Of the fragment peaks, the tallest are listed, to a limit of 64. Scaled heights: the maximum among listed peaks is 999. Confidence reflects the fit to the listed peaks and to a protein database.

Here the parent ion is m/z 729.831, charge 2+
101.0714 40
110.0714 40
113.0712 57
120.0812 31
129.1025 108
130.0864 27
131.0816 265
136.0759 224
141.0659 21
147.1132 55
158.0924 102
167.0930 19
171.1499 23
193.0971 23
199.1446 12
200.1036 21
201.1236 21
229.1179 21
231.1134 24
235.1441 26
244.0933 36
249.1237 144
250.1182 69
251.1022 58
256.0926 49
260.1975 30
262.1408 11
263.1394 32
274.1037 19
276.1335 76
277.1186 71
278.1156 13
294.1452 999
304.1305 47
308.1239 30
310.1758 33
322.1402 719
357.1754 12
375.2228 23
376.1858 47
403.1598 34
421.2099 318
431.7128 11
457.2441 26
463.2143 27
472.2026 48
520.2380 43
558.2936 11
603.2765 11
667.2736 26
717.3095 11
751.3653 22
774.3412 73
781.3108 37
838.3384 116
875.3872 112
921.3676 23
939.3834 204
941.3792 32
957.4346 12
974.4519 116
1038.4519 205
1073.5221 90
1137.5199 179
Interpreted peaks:
y1 +K 147.1132
y2 +D 262.1408
y3 +N 376.1858
y4 +S 463.2143
y5 +G 520.2380
y6 +M[Oxidation] 667.2736
y7 +N 781.3108
y8 +G 838.3384
y9 +T 939.3834
y10 +V 1038.4519
y11 +V 1137.5199
b2 +[Carbamidomethyl]-TY 322.1402
b3 +V 421.2099
y1-H2O 129.1025
y1-NH3 130.0864
y6-CH4SO 603.2765
y8-CH4SO 774.3412
y9-CH4SO 875.3872
y9-H2O 921.3676
y10-CH4SO 974.4519
y11-CH4SO 1073.5221
b2-H2O 304.1305
a1 131.0816
a2 294.1452
internal VV-CO 171.1499
internal VV 199.1446
internal VT 201.1236
internal YV-CO 235.1441
internal YV 263.1394
Y immonium 136.0759
ID: [Carbamidomethyl]-TYVVTGNM[Oxidation]GSNDK [0.70]

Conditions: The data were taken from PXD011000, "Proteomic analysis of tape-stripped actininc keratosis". Organism(s): Homo sapiens. Conditions of this sample: material: skin stratum corneum (tape strip); clinical group: normal skin. Cleaved with trypsin. Tandem mass spectra were obtained on Q Exactive by means of HCD fragmentation.